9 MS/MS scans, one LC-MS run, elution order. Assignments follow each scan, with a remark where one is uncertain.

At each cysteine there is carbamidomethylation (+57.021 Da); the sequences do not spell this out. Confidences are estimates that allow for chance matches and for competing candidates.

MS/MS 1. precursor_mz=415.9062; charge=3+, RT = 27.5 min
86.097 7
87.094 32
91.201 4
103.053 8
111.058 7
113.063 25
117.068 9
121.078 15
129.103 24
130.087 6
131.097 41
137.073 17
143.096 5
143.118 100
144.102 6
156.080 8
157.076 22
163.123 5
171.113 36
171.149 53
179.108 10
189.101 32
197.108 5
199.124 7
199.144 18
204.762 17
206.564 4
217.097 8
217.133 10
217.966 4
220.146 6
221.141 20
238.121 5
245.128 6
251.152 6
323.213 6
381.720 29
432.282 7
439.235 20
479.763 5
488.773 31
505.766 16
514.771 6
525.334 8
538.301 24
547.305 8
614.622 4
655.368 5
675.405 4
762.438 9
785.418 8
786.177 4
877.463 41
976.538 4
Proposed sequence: AVVVDSKDK[Methyl]E[Methyl]K
Probability: 55%
Other possibilities: AVVVDSKDKE[Methyl]K[Methyl] (prob. 15%); AVVVDSKD[Methyl]KE[Methyl]K (prob. 10%)
The fragments leave the site open.
Marked peaks for the first candidate: 432.28 = y3 | 547.31 = y4 | 675.41 = y5 | 762.44 = y6 | 381.72 = y6^2+ | 877.46 = y7 | 439.24 = y7^2+ | 976.54 = y8 | 488.77 = y8^2+ | 538.30 = y9^2+ | 171.11 = b2 | 129.10 = y1-H2O | 130.09 = y1-NH3 | 479.76 = y8-H2O^2+ | 143.12 = a2

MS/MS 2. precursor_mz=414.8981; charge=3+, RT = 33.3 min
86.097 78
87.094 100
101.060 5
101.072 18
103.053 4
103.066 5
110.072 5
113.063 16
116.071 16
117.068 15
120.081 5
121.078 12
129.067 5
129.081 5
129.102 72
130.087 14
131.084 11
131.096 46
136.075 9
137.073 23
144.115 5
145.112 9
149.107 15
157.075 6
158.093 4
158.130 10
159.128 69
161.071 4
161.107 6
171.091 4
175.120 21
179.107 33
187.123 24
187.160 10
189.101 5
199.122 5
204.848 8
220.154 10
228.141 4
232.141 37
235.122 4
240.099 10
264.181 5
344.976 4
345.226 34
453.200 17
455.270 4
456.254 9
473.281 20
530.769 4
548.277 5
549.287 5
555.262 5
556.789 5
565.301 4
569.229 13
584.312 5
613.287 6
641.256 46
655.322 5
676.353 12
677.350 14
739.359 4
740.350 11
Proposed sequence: IKE[Methyl]QEQQIGR
Probability: 40%
Other possibilities: IKEQE[Methyl]QQIGR (prob. 40%); IK[Methyl]EQEQQIGR (prob. 5%)
The fragments leave the site open.
Marked peaks for the first candidate: 175.12 = y1 | 232.14 = y2 | 345.23 = y3 | 473.28 = y4 | 565.30 = y9^2+ | 158.09 = y1-NH3 | 455.27 = y4-H2O | 456.25 = y4-NH3 | 584.31 = y5-NH3 | 556.79 = y9-NH3^2+ | 86.10 = imm(L/I) | 101.07 = imm(Q)

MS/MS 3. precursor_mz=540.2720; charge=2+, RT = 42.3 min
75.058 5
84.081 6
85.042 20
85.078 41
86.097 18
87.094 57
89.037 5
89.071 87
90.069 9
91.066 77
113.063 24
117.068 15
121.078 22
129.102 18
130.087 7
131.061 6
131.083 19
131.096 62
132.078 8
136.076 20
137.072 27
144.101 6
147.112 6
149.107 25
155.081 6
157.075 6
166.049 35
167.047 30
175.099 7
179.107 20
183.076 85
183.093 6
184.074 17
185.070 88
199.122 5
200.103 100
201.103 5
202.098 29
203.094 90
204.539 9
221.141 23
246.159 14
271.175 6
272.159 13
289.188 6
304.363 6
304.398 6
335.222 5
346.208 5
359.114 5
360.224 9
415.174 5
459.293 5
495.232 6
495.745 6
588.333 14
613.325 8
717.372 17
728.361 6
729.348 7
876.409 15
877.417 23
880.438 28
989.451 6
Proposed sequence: unidentified

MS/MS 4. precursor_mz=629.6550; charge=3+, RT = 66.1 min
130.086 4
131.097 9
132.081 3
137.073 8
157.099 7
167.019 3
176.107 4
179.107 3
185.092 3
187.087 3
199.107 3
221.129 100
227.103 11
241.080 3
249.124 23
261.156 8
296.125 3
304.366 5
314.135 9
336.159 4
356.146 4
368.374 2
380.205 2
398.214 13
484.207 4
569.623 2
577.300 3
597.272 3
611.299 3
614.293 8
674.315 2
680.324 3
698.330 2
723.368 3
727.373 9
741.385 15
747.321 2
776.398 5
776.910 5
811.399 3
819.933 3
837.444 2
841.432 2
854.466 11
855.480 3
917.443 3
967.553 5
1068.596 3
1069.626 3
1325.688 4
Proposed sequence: TFSPEEQTLILSE[Methyl]HNK
Probability: 60%
Other possibilities: none in contention
Marked peaks: 261.16 = y2 | 398.21 = y3 | 741.39 = y6 | 854.47 = y7 | 967.55 = y8 | 1068.60 = y9 | 1325.69 = y11 | 776.40 = y13^2+ | 819.93 = y14^2+ | 249.12 = b2 | 336.16 = b3 | 130.09 = y1-NH3 | 380.21 = y3-H2O | 723.37 = y6-H2O | 837.44 = y7-NH3 | 811.40 = y14-NH3^2+ | 221.13 = a2 | 185.09 = int(SP) | 199.11 = int(PE-CO) | 227.10 = int(PE) | 296.13 = int(SPE-H2O) | 314.14 = int(SPE) | 356.15 = int(PEE) | 698.33 = int(PEEQTL)

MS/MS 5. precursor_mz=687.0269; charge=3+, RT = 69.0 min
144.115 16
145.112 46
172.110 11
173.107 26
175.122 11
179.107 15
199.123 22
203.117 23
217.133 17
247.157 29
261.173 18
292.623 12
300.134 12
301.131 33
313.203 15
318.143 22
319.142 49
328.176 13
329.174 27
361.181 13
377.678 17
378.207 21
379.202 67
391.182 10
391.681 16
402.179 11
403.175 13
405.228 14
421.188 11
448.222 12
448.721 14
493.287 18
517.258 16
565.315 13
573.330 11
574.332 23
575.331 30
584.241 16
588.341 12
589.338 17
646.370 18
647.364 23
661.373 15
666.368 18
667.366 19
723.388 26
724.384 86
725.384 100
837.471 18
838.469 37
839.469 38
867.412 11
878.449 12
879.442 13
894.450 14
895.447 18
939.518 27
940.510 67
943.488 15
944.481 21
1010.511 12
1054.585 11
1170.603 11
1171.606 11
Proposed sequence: no peptide assigned

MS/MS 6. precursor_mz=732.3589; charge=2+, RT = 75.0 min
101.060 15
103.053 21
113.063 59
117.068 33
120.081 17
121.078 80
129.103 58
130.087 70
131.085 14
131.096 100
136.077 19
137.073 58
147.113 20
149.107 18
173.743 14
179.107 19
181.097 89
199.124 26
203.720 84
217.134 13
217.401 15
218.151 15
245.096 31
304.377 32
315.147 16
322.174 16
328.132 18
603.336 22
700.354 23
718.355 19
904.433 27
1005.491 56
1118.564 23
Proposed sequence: M[Oxidation]PTLTWDE[Methyl]ELAK
Probability: 45%
Other possibilities: M[Oxidation]PTLTWDEE[Methyl]LAK (prob. 45%)
The fragments leave the site open.
Marked peaks for the first candidate: 147.11 = y1 | 218.15 = y2 | 603.34 = y5 | 718.36 = y6 | 904.43 = y7 | 1005.49 = y8 | 1118.56 = y9 | 245.10 = b2 | 129.10 = y1-H2O | 130.09 = y1-NH3 | 700.35 = y6-H2O | 181.10 = b2-CH4SO | 328.13 = b3-H2O

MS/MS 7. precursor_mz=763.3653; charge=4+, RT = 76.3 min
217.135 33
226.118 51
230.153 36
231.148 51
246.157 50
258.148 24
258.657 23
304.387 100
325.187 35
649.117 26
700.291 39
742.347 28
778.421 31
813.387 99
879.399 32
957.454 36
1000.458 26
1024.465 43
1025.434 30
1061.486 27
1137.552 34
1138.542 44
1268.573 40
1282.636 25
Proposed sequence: KDLHNPTYDGWQAVDATPQVLSDGM[Oxidation]FK picked at isotope +1
Probability: 60%
Other possibilities: none in contention
Marked peaks: 700.29 = y6 | 813.39 = y7 | 1137.55 = y10 | 226.12 = b2-H2O | 325.19 = int(PQV)

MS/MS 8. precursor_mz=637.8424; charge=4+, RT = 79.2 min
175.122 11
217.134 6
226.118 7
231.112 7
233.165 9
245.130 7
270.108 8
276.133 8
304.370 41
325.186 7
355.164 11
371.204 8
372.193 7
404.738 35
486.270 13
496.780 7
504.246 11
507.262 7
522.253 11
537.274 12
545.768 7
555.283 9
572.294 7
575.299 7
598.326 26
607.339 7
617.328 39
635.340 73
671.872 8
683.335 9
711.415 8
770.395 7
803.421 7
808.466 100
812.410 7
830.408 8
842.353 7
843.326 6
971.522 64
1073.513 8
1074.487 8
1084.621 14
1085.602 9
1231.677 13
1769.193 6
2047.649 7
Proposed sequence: KYE[Methyl]SIPAGETVQFIYPINLSHK
Probability: 80%
Other possibilities: K[Methyl]YESIPAGETVQFIYPINLSHK (prob. 10%)
The fragments leave the site open.
Marked peaks for the first candidate: 371.20 = y3 | 598.33 = y5 | 711.42 = y6 | 808.47 = y7 | 404.74 = y7^2+ | 971.52 = y8 | 486.27 = y8^2+ | 1084.62 = y9 | 1231.68 = y10 | 522.25 = b4 | 635.34 = b5 | 803.42 = b7 | 545.77 = b10^2+ | 607.34 = y10-H2O^2+ | 671.87 = y11-NH3^2+ | 504.25 = b4-H2O | 617.33 = b5-H2O | 1073.51 = b10-NH3 | 226.12 = int(PAG) | 276.13 = int(QF) | 325.19 = int(PIN)

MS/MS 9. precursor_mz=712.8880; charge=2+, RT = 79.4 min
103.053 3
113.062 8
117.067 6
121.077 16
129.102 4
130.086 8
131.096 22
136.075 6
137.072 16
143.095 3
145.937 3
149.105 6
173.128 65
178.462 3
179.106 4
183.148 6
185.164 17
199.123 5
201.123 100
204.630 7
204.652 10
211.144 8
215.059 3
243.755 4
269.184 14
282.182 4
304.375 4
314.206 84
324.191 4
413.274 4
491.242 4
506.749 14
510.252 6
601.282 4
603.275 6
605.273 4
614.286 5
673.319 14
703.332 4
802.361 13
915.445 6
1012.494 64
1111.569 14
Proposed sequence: SIIVPLEYGE[Methyl]YK
Probability: 60%
Other possibilities: none in contention
Marked peaks: 510.25 = y4 | 673.32 = y5 | 802.36 = y6 | 915.45 = y7 | 1012.49 = y8 | 506.75 = y8^2+ | 1111.57 = y9 | 201.12 = b2 | 314.21 = b3 | 413.27 = b4 | 129.10 = y1-H2O | 130.09 = y1-NH3 | 173.13 = a2 | 183.15 = int(PL-CO) | 211.14 = int(PL) | 703.33 = int(PLEYGE[Methyl]) | 136.08 = imm(Y)

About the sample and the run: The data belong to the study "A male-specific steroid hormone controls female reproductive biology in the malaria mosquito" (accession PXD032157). Sampled organism(s): Anopheles gambiae str. PEST. The study asks which steroid hormones control female post-mating biology in Anopheles gambiae and identifies a male-specific ecdysteroid (3D20E) and its activating phosphatase. For proteomics, 15N-labelled virgin females were mated to unlabelled males, and female atria were collected at 3, 12 and 24 hours post-mating, alongside virgin atria and virgin male accessory glands, to identify male ejaculate proteins. Soluble (supernatant) and insoluble (pellet) fractions were analysed separately. Experimental condition: material: female atrium (lower reproductive tract); treatment: mated to unlabelled male; time: 24 hours post-mating; extract: pellet (insoluble fraction). The protease used was trypsin. The spectra come from Q Exactive HF, and fragmentation was by HCD.